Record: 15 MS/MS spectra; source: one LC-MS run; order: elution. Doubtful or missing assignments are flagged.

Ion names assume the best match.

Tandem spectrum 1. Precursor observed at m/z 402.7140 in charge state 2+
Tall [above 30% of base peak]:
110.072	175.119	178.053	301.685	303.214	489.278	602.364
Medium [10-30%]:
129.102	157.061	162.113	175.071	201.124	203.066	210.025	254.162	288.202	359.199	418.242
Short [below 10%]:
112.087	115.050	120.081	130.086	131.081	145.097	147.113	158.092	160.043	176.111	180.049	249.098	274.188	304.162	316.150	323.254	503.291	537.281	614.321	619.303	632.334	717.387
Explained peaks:
112.087 → Imm-R-NH3
158.092 → y1-NH3
175.071 → a2
175.119 → y1
203.066 → b2
301.685 → y5^2
303.214 → y2
316.150 → b3
359.199 → y6^2
418.242 → y3
489.278 → y4
602.364 → y5
717.387 → y6
Peptide: SDLADKR
Est. probability: 0.95
Matched intensity: 53%; Bonds covered: 6 of 6

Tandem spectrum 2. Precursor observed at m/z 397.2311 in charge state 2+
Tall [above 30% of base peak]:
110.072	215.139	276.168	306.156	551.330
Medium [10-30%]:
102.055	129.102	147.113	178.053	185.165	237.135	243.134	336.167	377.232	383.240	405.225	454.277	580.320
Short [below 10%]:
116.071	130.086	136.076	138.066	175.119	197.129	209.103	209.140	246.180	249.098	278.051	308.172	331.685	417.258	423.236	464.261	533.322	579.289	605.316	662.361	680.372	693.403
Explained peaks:
102.055 → Imm-E
110.072 → Imm-H
129.102 → y1-H2O
130.086 → y1-NH3
147.113 → y1
209.103 → AH internal
209.140 → HV-CO internal
215.139 → a2
237.135 → HV internal
243.134 → b2
246.180 → y2
276.168 → y5^2
306.156 → PAH internal
308.172 → AHV internal
331.685 → y6-H2O^2
383.240 → y3
405.225 → PAHV internal
454.277 → y4
551.330 → y5
662.361 → y6-H2O
680.372 → y6
Peptide: LEPAHVK
Est. probability: 0.98
Matched intensity: 76%; Bonds covered: 6 of 6

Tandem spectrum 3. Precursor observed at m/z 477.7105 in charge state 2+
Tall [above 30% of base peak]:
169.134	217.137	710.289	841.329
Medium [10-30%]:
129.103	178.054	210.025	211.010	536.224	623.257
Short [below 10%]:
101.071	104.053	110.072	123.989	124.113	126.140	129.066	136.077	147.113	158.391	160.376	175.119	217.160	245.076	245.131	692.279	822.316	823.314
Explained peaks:
104.053 → Imm-M
175.119 → y1
217.137 → a2
245.131 → b2
536.224 → y5
623.257 → y6
692.279 → y7-H2O
710.289 → y7
823.314 → y8-H2O
841.329 → y8
Peptide: IMSSGC[Carbamidomethyl]GSR
Est. probability: 0.98
Matched intensity: 60%; Bonds covered: 5 of 8

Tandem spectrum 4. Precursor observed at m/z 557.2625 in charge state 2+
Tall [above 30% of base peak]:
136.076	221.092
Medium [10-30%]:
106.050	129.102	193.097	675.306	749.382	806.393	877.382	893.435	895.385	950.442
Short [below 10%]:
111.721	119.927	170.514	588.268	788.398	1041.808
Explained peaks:
129.102 → y1-H2O
136.076 → Imm-Y
193.097 → a2
221.092 → b2
788.398 → y7-H2O
806.393 → y7
893.435 → y8
950.442 → y9
Peptide: YGSETWAATK
Est. probability: 0.70

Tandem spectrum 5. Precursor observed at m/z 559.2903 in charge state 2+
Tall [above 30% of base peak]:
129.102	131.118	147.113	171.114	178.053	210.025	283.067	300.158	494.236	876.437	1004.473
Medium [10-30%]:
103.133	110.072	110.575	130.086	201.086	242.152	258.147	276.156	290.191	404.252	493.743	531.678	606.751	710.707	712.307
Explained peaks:
129.102 → y1-H2O
130.086 → y1-NH3
147.113 → y1
242.152 → b2
258.147 → y2-H2O
276.156 → y2
404.252 → y3
493.743 → y8-H2O^2
494.236 → y8-NH3^2
876.437 → y7
Peptide: IQEDIDKEK
Est. probability: 0.90
Matched intensity: 47%; Bonds covered: 4 of 8

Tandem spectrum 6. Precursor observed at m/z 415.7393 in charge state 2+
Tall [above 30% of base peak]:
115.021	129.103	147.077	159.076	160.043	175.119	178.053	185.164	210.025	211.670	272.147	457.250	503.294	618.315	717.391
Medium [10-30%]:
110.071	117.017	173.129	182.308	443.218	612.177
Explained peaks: -
Peptide: unassigned

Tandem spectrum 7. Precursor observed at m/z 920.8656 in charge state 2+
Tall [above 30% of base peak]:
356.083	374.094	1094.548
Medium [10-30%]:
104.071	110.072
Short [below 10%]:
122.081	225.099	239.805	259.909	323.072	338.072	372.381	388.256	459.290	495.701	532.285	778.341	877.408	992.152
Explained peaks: -
Peptide: unidentified

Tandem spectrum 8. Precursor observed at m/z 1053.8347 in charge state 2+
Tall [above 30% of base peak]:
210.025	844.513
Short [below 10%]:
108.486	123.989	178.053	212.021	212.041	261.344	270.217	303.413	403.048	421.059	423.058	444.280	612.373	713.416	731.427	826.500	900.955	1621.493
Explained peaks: -
Peptide: unassigned

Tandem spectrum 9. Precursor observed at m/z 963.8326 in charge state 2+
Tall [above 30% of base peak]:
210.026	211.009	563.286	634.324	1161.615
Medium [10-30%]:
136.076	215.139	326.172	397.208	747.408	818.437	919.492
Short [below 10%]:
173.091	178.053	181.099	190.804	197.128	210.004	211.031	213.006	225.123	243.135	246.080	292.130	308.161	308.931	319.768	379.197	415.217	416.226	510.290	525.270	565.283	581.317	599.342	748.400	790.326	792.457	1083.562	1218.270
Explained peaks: -
Peptide: unknown

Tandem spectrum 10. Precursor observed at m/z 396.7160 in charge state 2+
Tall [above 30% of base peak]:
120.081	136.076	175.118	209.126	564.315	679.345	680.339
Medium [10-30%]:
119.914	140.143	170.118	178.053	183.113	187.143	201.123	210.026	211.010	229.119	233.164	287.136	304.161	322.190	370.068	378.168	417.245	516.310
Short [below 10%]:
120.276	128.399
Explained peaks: -
Peptide: unknown

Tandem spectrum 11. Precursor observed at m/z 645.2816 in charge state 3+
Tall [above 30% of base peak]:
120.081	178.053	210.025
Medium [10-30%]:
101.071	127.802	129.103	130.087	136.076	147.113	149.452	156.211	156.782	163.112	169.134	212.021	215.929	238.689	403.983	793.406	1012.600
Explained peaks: -
Peptide: no reliable match

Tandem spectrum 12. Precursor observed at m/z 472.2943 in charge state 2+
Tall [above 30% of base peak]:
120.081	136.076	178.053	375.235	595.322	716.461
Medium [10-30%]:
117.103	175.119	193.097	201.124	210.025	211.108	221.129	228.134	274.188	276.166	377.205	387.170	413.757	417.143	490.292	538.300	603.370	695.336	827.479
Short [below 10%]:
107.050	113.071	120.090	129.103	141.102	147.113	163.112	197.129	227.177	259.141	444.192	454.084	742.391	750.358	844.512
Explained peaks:
129.103 → y1-H2O
147.113 → y1
211.108 → b2-NH3
228.134 → b2
377.205 → y3
413.757 → y7-H2O^2
490.292 → y4
603.370 → y5
716.461 → y6
827.479 → y7-NH3
844.512 → y7
Peptide: VQLLLTEK
Est. probability: 0.98
Matched intensity: 24%; Bonds covered: 6 of 7

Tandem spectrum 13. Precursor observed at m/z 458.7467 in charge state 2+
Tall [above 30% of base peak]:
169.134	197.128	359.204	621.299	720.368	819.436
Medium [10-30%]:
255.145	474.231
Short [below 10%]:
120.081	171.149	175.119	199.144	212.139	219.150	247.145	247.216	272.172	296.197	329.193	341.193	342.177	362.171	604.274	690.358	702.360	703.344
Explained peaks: -
Peptide: unknown

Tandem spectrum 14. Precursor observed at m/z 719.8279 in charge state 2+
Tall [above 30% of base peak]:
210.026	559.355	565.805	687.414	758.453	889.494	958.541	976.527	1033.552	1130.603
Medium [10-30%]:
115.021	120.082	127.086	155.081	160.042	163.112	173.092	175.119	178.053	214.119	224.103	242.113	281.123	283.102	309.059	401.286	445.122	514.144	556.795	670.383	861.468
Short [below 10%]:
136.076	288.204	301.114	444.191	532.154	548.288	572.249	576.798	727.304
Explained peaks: -
Peptide: not identified

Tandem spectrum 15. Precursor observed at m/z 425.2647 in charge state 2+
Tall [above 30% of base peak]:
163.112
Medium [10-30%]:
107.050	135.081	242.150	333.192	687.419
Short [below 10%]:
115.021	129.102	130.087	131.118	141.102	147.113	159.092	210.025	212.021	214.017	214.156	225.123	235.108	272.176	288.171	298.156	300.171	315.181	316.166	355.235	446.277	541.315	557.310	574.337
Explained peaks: -
Peptide: unassigned

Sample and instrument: Digestion protease: trypsin. Which instrument and fragmentation? Q Exactive and HCD.